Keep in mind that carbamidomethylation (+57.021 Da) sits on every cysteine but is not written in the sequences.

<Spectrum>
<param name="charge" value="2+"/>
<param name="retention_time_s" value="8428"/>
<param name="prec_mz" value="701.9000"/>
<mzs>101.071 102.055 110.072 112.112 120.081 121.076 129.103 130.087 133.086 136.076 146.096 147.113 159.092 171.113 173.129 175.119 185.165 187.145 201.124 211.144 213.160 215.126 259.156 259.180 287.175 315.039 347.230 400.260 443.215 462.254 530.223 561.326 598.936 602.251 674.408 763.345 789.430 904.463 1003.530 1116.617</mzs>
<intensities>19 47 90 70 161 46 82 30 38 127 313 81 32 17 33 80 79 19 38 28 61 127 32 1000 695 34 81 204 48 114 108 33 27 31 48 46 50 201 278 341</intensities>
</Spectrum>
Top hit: (+26)-LFLVDDLVDSLK, 0.80; alternatively something unlisted, 0.20
Neutral mass: 1401.785 Da
Peaks accounted for:
* 147.113 = y_1
* 347.230 = y_3
* 462.254 = y_4
* 561.326 = y_5
* 674.408 = y_6
* 789.430 = y_7
* 904.463 = y_8
* 1003.530 = y_9
* 1116.617 = y_10
* 287.175 = b_2
* 400.260 = b_3
* 129.103 = y_1-H2O
* 130.087 = y_1-NH3
* 112.112 = a_1
* 259.180 = a_2
* 173.129 = SL-CO internal
* 185.165 = LV-CO internal
* 201.124 = SL internal
* 213.160 = LV internal
* 443.215 = LVDD internal
* 120.081 = imm(F)

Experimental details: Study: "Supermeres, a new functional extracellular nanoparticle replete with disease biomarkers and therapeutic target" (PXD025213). The sample is from Homo sapiens. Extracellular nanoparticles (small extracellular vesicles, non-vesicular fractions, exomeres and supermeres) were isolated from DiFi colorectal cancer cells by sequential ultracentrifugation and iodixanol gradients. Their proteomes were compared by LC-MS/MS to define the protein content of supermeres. Enzymatic digestion was performed using trypsin. Note that the data were acquired on Q Exactive Plus with HCD fragmentation.